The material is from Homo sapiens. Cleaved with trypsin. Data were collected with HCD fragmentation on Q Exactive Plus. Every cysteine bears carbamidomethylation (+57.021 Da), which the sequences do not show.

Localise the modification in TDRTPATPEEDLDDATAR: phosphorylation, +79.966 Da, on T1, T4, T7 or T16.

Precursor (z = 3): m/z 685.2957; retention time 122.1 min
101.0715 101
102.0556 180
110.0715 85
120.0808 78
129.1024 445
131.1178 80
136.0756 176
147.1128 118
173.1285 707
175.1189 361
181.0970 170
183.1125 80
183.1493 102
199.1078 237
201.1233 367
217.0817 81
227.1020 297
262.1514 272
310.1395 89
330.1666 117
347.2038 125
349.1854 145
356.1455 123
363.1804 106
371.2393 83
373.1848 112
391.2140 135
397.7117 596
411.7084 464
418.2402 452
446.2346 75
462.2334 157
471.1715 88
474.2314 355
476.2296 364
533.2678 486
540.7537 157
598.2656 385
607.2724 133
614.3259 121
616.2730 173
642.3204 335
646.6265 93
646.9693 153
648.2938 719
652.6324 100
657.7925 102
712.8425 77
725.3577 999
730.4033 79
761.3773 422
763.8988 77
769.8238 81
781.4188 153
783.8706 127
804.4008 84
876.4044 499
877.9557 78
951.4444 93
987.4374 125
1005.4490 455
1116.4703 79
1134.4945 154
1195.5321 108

It is on T7, making the peptide TDRTPAT[+79.9663]PEEDLDDATAR. b4 at 474.2314 and b6 at 642.3204 will fit T7 but will not fit T4. Ion(s) b3 at 373.1848, b4 at 474.2314 and b6 at 642.3204: match for T7, no match for T1. Ion(s) y5 at 533.2678, y6 at 648.2938 and y8 at 876.4044: match for T7, no match for T16.

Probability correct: 99%
Peak assignments: immonium E at 102.0556; y1 at 175.1189; int TP-H2O at 181.0970; int TP at 199.1078; b2 at 217.0817; int PE at 227.1020; y3 at 347.2038; int PEE at 356.1455; b7-H3PO4++ at 363.1804; b3 at 373.1848; b8-H3PO4++ at 411.7084; y4 at 418.2402; a4 at 446.2346; int PEED at 471.1715; b4 at 474.2314; b9-H3PO4++ at 476.2296; y5 at 533.2678; b10-H3PO4++ at 540.7537; b11-H3PO4++ at 598.2656; y11-H2O++ at 607.2724; a6 at 614.3259; y11++ at 616.2730; b6 at 642.3204; y6 at 648.2938; precursor-H3PO4+++ at 652.6324; y12-H3PO4++ at 657.7925; b7-H3PO4 at 725.3577; y7 at 761.3773; y8 at 876.4044; b9-H3PO4 at 951.4444; y9-H2O at 987.4374; y9 at 1005.4490; y10-H2O at 1116.4703; y10 at 1134.4945; b11-H3PO4 at 1195.5321